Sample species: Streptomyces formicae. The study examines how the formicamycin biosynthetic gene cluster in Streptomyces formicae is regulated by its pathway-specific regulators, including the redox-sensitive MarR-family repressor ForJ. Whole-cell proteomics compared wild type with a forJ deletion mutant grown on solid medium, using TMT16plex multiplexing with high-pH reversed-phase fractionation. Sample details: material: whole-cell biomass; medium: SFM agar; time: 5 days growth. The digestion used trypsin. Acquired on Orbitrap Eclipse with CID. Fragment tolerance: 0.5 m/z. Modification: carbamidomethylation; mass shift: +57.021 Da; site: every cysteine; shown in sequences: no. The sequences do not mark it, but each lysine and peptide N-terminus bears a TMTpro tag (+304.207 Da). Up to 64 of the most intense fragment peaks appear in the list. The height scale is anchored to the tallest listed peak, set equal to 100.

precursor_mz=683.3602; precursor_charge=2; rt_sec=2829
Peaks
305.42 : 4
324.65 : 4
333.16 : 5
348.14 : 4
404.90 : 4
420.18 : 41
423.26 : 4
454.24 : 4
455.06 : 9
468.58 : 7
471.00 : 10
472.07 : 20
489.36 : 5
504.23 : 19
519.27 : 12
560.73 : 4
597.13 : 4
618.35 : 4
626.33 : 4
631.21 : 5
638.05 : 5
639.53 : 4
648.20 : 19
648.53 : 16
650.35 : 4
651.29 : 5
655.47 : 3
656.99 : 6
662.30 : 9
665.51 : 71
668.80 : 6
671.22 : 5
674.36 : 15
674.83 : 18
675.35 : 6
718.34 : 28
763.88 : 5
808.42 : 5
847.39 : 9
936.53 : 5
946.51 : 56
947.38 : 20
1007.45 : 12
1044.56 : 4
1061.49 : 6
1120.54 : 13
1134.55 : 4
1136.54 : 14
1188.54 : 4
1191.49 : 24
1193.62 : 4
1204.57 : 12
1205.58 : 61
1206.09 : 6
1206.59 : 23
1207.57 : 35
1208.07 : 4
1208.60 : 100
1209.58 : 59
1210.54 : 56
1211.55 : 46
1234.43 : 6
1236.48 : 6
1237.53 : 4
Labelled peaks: 718.34 is y6, 847.39 is y7 +E, 946.51 is y8 +V, 420.18 is b1 +D, 519.27 is b2 +V, 648.20 is b3 +E, 808.42 is b4 +C, 936.53 is b5 +Q, 1007.45 is b6 +A, 1120.54 is b7 +L, 1191.49 is b8 +A, 674.36 is precursor-H2O^2+, 947.38 is y8 M+1
Peptide call: DVECQALAR
Confidence: 99%
Lower-ranked matches: none found
Molecular formula: C50[13C]7H97N15[15N]2O19S
Calculated monoisotopic mass: 1364.7043 Da
Precursor error: +1.1 ppm
Backbone bonds with an ion: 8 of 8
Species: Streptomyces formicae